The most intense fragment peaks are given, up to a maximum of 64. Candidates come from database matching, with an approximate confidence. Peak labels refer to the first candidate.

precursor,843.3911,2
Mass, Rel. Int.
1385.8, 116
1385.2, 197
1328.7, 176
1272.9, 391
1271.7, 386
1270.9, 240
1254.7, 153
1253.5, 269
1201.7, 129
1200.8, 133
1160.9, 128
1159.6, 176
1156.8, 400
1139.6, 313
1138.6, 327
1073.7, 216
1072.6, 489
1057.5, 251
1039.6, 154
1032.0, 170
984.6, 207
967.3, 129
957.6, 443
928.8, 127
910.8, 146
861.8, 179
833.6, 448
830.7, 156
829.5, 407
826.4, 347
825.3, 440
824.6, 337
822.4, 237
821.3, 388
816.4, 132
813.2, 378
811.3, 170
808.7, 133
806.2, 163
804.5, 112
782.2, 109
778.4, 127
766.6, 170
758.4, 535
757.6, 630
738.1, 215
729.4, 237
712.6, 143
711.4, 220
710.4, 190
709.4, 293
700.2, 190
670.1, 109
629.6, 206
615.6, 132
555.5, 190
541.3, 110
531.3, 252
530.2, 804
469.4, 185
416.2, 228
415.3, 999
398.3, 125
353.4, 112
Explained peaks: no ion series assigned
Peptide call: not identified

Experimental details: The sample was sourced from Bacillus subtilis subsp. subtilis str. 168. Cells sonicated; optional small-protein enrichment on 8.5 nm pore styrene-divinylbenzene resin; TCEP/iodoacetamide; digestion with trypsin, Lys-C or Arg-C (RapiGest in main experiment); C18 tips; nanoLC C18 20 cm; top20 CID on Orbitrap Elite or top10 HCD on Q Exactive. The sample: strain: 168 trp+; material: cells (intracellular proteins); extract: Lys-C digest; method: LTQ Orbitrap Elite, CID. The digest was prepared with trypsin. Acquired with CID fragmentation. Fragment tolerance: 0.5 m/z.